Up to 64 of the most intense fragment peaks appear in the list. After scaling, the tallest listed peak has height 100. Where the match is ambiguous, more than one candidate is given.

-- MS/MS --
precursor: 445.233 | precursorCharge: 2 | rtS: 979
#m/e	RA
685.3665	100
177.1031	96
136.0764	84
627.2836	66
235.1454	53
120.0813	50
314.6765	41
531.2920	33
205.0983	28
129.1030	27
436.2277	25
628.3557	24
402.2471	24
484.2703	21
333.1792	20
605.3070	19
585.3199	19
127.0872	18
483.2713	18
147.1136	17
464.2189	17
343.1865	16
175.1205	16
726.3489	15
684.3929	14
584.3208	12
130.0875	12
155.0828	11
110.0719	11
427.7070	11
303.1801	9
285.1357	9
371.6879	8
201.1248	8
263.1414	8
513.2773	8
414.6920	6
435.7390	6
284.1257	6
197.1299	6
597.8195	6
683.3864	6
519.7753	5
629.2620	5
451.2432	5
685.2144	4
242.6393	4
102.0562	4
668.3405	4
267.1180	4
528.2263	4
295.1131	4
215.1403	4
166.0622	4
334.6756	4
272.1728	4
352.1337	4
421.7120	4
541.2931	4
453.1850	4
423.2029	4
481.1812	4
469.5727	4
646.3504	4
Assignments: y1 +R = 175.12 | y2 +Q = 303.18 | y3 +V = 402.25 | y4 +E = 531.29 | y5++ +P = 314.68 | y6 +G = 685.37 | y6++ = 343.19 | b2 +GF = 205.10 | y4-H2O = 513.28 | y6-NH3 = 668.34 | y6-NH3++ = 334.68 | a2 = 177.10 | prec-H2O++ = 436.23 | int(GP-CO) = 127.09 | int(GP) = 155.08 | int(GPE) = 284.13 | immonium E = 102.06 | immonium F = 120.08
Candidates, best first:
* GFGPEVQR [99%]
Modifications: none
Elemental formula: C39H60N12O12
Monoisotopic mass: 888.4454 Da
Matched intensity: 45%
Bond coverage: 6 of 7
Precursor neutral mass: 888.451 Da
Further peaks fit a co-eluting peptide: YVYMGEK [z=2] - y1 = 147.11 | b2 = 263.14 | y3 = 333.18 | y4 = 464.22 | y5 = 627.28 | y6 = 726.35

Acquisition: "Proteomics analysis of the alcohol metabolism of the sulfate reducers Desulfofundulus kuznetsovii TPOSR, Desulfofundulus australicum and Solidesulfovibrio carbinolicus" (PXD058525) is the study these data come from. Conditions of this sample: material: cells; genotype: wild type; treatment: electron donor: methanol; dose: 20 mM; medium: sulfate basal medium with cobalt and vitamin B12; time: mid-exponential phase. Cleaved with trypsin. MS/MS on Orbitrap Exploris 480, fragmentation by HCD.